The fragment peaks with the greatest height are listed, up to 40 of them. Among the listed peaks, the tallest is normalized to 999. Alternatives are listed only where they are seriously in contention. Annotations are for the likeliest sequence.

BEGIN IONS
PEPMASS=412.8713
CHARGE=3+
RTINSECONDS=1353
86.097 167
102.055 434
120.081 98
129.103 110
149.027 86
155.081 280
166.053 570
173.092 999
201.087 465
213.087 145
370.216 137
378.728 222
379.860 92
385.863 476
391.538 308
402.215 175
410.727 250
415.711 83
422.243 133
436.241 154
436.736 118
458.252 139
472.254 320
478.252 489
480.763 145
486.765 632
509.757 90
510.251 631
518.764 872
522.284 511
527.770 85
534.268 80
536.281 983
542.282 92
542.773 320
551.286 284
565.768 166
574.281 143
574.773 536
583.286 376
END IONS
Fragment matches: 166.053: y1 +M(ox); 410.727: y6^2; 518.764: y8^2 +TD; 583.286: y9^2 +E; 201.087: b2 +AE; 415.711: b7^2; 472.254: b8^2 +L; 536.281: b9^2 +Q; 378.728: y6-64^2; 402.215: y6-17^2; 486.765: y8-64^2; 509.757: y8-18^2; 510.251: y8-17^2; 551.286: y9-64^2; 574.281: y9-18^2; 574.773: y9-17^2; 527.770: b9-17^2; 173.092: a2; 391.538: prec-64^3; 86.097: imm. L/I; 102.055: imm. E
Ranked matches: {"AETDRRTLQM(ox)": "99%"}
Mods: oxidation on M10
Monoisotopic mass: 1235.5928 Da
Protein match: NADH dehydrogenase [ubiquinone] 1 alpha subcomplex subunit 13 (NDUFA13, Q9P0J0)
Protein positions: 77-86
Taxon: Homo sapiens
Neutral mass: 1235.592 Da
Stretches of unproven order: T3-D4, R5-T7

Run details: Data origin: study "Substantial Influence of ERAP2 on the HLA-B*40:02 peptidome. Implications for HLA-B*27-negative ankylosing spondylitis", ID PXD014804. Biological source: Homo sapiens. Recorded for this sample: strain: HMy2.C1R transfected with HLA-B*40:02; material: B lymphoblastoid cells; extract: HLA class I-bound peptides (W6/32 immunoaffinity, acid elution). Keep in mind that nobody digested this sample with a protease before measuring it. Acquisition: HCD on Q Exactive.